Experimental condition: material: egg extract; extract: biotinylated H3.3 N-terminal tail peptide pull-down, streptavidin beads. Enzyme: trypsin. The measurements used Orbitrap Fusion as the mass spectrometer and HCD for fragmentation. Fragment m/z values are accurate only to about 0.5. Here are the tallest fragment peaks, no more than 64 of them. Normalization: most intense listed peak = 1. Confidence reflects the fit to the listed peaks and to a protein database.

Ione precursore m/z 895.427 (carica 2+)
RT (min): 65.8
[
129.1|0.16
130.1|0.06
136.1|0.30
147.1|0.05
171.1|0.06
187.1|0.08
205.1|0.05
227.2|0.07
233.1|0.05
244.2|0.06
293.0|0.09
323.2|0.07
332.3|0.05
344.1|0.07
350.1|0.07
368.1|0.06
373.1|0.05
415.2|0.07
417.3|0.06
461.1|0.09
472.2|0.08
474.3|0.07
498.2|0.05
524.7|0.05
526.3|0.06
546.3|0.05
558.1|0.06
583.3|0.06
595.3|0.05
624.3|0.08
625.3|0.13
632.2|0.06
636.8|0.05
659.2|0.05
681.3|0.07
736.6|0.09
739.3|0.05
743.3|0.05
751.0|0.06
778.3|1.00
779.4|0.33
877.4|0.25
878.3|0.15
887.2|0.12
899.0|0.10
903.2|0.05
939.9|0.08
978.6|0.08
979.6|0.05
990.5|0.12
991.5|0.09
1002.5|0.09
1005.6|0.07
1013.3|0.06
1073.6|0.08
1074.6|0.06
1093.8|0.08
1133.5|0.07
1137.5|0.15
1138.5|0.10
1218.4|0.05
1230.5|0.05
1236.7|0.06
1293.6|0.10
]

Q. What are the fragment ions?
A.
y1 147.1
y3 332.3
y4 461.1
y5 624.3
y6 681.3
y7 778.3
y8 877.4
y9 990.5
y10 1137.5
y11 1236.7
y12 1293.6
b2 205.1
b3 368.1
y1-H2O 129.1
b2-H2O 187.1
b3-H2O 350.1
a5 526.3
a6 625.3
parent-NH3++ 887.2
immonium Y 136.1
y7 isotope 779.4
y8 isotope 878.3
y9 isotope 991.5
y10 isotope 1138.5

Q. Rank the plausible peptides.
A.
  GFYEGVM(ox)IVPGYEGQK - confident

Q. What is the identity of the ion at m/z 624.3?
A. The signal at m/z 624.3 is annotated y5: the last 5 residues (YEGQK), charge 1+.